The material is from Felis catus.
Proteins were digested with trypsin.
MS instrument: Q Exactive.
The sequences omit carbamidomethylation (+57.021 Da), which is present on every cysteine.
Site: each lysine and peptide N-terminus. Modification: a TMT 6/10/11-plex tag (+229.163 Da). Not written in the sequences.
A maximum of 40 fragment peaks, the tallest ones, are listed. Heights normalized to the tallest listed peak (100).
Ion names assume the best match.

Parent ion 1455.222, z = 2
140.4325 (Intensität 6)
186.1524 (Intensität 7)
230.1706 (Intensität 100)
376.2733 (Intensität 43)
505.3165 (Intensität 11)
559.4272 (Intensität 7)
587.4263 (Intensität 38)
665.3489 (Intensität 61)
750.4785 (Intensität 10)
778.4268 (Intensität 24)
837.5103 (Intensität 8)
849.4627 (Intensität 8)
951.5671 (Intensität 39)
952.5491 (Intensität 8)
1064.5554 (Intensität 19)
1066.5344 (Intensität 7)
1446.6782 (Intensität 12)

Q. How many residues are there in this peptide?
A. Residues: 19.

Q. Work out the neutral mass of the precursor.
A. Evaluating 2 × (m/z − 1.00728) gives 2908.429 Da.

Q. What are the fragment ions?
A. 376.2733 (y1) | 505.3165 (y2) | 665.3489 (y3) | 778.4268 (y4) | 849.4627 (y5) | 1064.5554 (y7) | 587.4263 (b1) | 750.4785 (b2) | 837.5103 (b3) | 951.5671 (b4) | 559.4272 (a1) | 1446.6782 (precursor-17^2) | 230.1706 (intact tag)

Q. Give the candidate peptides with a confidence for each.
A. KYSNPSNCYSGESQAICEK
Estimated probability: 99%

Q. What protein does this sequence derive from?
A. Alpha-2-macroglobulin (A2M, A0ABI7YCN6), residues 260 to 278.

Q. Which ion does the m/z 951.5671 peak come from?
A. The peak at m/z 951.5671 comes from b4, that is, the first 4 residues (KYSN), charge 1+.